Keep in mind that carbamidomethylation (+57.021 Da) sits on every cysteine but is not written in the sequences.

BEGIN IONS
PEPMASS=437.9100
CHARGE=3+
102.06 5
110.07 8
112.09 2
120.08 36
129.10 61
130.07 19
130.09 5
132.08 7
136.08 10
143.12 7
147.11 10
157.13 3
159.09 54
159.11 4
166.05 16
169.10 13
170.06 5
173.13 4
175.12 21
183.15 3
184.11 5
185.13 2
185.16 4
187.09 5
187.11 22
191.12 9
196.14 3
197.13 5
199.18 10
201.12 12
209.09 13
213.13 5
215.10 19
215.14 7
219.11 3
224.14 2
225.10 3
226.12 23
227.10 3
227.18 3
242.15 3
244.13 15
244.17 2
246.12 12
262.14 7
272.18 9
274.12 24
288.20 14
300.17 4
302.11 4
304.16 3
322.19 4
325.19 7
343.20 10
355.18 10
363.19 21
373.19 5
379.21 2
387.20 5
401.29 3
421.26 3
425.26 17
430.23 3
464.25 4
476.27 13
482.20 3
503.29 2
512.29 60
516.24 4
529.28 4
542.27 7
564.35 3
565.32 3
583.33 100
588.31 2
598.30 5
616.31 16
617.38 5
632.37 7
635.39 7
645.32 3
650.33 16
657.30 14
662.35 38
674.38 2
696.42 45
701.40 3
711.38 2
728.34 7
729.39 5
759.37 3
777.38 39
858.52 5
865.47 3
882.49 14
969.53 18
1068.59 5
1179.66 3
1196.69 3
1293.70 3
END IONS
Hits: {"DKVSWLASHIR": "confident"}
Mass error: -1.0 ppm
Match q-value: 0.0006
Residues whose order the peaks leave open: none
Fragment assignments:
175.12: y(1)
288.20: y(2)
425.26: y(3)
213.13: y(3)^2+
512.29: y(4)
583.33: y(5)
696.42: y(6)
882.49: y(7)
969.53: y(8)
1068.59: y(9)
1196.69: y(10)
244.13: b(2)
343.20: b(3)
430.23: b(4)
616.31: b(5)
729.39: b(6)
565.32: y(5)-H2O
865.47: y(7)-NH3
1179.66: y(10)-NH3
226.12: b(2)-H2O
227.10: b(2)-NH3
325.19: b(3)-H2O
598.30: b(5)-H2O
711.38: b(6)-H2O
588.31: a(5)
701.40: a(6)
157.13: int. LA-CO
159.11: int. VS-CO
169.10: int. VS-H2O
185.13: int. LA
187.11: int. VS
225.10: int. SH
246.12: int. SW-CO
272.18: int. WL-CO
274.12: int. SW
300.17: int. WL
355.18: int. VSW-H2O
373.19: int. VSW
387.20: int. SWL
110.07: immonium H
112.09: immonium R-NH3
159.09: immonium W

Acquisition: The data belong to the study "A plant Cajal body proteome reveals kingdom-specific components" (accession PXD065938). The sample material stems from Nicotiana benthamiana. Recorded for this sample: material: leaf; extract: streptavidin-enriched biotinylated proteins; treatment: biotin labelling; method: Q Exactive HF, top7; pooled peak list. The proteins were cleaved with trypsin. Peaks come from MaxQuant's processed lists, in which most multiply charged fragments are given as 1+.